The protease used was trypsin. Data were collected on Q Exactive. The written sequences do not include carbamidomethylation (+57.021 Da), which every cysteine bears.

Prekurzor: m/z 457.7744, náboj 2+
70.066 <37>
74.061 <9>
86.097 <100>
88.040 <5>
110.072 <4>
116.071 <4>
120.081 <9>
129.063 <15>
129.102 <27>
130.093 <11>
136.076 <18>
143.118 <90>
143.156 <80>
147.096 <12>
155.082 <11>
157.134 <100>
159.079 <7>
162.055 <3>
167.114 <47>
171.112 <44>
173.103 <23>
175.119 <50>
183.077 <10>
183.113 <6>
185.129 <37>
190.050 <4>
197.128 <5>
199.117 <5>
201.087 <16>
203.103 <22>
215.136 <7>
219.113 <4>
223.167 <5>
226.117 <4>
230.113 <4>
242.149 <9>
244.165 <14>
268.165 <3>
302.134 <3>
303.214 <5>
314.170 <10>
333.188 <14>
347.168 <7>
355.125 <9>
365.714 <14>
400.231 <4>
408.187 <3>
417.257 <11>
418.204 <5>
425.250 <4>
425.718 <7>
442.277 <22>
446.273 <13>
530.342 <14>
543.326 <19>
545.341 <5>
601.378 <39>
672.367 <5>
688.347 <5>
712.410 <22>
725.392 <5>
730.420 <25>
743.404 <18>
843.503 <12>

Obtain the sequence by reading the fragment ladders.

Converting the precursor at m/z 457.7744 (2+) to neutral mass gives 913.534 Da.

y ladder as read from the C-terminus, with water plus a proton (19.018) as the base:
y1 175.119: +156.101 = R
y2 303.214: +128.095 = K
y3 417.257: +114.043 = N
y4 530.342: +113.085 = L/I
y5 601.378: +71.036 = A
y6 730.420: +129.042 = E
y7 843.503: +113.083 = L/I
From: last y ion; to: whole peptide (MH+); difference: 71.04 = A

Series: b; read from: N-terminus; start: a proton (1.007):
b2 185.129: +184.122 = a gap consistent with A + L/I
b3 314.170: +129.041 = E

The spectrum matches ALEALNKR, whose calculated mass is 913.535 Da. Note that the steps do not separate L from I.

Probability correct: 0.99
Explained peaks: [(86.097, "imm. L/I"), (157.134, "a2"), (175.119, "y1"), (185.129, "b2"), (303.214, "y2"), (314.170, "b3"), (365.714, "y6^2"), (400.231, "y3-NH3"), (417.257, "y3"), (530.342, "y4"), (601.378, "y5"), (712.410, "y6-H2O"), (730.420, "y6"), (843.503, "y7")]
Likely interfering peptide: AVAETPAVR (2+, m/z 457.26): b2 171.112, b3 242.149, y4 442.277, y5 543.326, y6 672.367, y7 743.404